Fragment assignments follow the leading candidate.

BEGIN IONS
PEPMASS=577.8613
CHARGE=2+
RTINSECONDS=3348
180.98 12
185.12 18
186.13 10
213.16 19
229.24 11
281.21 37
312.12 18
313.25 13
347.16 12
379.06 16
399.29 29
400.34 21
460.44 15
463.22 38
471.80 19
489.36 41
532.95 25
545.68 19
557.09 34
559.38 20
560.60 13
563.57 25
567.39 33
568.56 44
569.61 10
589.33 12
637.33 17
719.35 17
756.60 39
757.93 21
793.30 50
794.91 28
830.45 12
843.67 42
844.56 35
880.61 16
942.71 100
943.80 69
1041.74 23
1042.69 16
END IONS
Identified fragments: 460.44 -> y4 | 756.60 -> y8 | 379.06 -> y8^2 | 843.67 -> y9 +S | 942.71 -> y10 +V | 471.80 -> y10^2 | 1041.74 -> y11 +V | 213.16 -> b2 +LV | 312.12 -> b3 +V | 399.29 -> b4 +S | 567.39 -> b6 +PA | 229.24 -> y2-NH3 | 185.12 -> a2 | 568.56 -> parent-H2O^2 | 943.80 -> y10+i | 1042.69 -> y11+i
Proposed peptide: LVVSPAAGTIVK (confidence 0.99)
Molecular formula: C53H95N13O15; Calculated mass: 1153.7071 Da

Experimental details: Proteins were proteolysed with trypsin. MS2 fragmentation method: CID. Expect fragment mass errors of up to 0.5 m/z.